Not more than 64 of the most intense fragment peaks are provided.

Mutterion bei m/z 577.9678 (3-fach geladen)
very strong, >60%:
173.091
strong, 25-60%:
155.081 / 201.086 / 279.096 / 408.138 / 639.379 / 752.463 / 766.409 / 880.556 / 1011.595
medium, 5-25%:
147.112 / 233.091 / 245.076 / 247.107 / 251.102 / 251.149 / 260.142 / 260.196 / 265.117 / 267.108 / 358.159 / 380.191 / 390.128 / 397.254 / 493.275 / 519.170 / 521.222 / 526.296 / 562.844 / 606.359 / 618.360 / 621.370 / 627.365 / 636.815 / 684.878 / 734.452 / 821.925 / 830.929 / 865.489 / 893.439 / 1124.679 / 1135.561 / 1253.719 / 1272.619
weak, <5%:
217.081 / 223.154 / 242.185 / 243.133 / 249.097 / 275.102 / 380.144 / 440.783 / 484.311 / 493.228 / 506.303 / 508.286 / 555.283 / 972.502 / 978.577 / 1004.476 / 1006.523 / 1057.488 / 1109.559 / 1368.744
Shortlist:
#1 AEYDELMKLIEHLK [very strong]
Mods: none
Theoretical neutral mass: 1730.8913 Da
Mass error: -5.6 ppm
Intensity explained: 83%
Bonds covered: 13 of 13
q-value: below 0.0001
Residues the ladder does not order: none
Ion assignments: y1 = 147.112; a2 = 173.091; b2 = 201.086; DE-CO internal = 217.081; HL-CO internal = 223.154; y2-H2O = 242.185; EL internal = 243.133; DE internal = 245.076; EH-H2O internal = 249.097; YD-CO internal = 251.102; HL internal = 251.149; MK internal = 260.142; y2 = 260.196; EH internal = 267.108; YD internal = 279.096; DEL internal = 358.159; IEH internal = 380.191; EYD-H2O internal = 390.128; y3 = 397.254; EYD internal = 408.138; y7 2+ = 440.783; KLIE internal = 484.311; LIEH internal = 493.275; y8 2+ = 506.303; y4-H2O = 508.286; YDEL internal = 521.222; y4 = 526.296; y9 2+ = 562.844; y10-H2O 2+ = 618.360; y5-H2O = 621.370; y10 2+ = 627.365; y5 = 639.379; y11 2+ = 684.878; y6-H2O = 734.452; y6 = 752.463; y12 2+ = 766.409; y13-H2O 2+ = 821.925; y13 2+ = 830.929; y7 = 880.556; y8 = 1011.595; y9 = 1124.679; y10 = 1253.719; y11 = 1368.744

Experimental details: The sample originates from Flavobacterium johnsoniae UW101. Protease for the digest: trypsin. Run on Orbitrap Fusion Lumos.